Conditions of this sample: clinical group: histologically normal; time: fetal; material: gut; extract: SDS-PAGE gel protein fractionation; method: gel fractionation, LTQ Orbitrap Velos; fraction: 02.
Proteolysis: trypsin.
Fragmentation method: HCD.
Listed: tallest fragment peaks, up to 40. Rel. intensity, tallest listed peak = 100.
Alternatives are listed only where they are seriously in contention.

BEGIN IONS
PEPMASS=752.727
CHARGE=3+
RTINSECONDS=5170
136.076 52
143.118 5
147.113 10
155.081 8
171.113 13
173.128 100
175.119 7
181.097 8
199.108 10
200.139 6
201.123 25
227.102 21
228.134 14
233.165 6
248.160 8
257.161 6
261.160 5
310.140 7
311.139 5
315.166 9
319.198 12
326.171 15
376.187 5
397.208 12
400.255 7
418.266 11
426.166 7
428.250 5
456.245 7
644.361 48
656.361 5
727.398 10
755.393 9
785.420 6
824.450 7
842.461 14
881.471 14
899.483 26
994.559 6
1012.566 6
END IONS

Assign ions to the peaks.
173.128: a2+; 136.076: imm Y; 644.361: y6+; 899.483: y9+; 201.123: b2+; 227.102: PE internal; 326.171: PEV internal; 228.134: GGI internal; 842.461: y8+; 881.471: y9-H2O+; 171.113: GI internal; 319.198: y3+; 397.208: PEVA internal; 418.266: y4+; 147.113: y1+; 727.398: y7-H2O+; 199.108: PT internal; 315.166: b4+; 181.097: PT-H2O internal; 248.160: y2+; 155.081: GP internal; 400.255: y4-H2O+; 426.166: DFY internal; 824.450: y8-H2O+; 233.165: FL-CO internal; 1012.566: y10+; 994.559: y10-H2O+; 785.420: b8-H2O+; 656.361: b7+; 311.139: FY internal; 143.118: GI-CO internal; 428.250: b5+; 261.160: FL internal; 376.187: LDF internal

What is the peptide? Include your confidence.
TVGGILDFYMFLGPTPEVATK
Reliability: firm, 99%

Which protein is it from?
Sucrase-isomaltase, intestinal (SI, P14410), residues 1187 to 1207.

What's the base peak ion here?
Ion a2+ is the peak at m/z 173.128: the first 2 residues (TV), charge 1+, minus CO.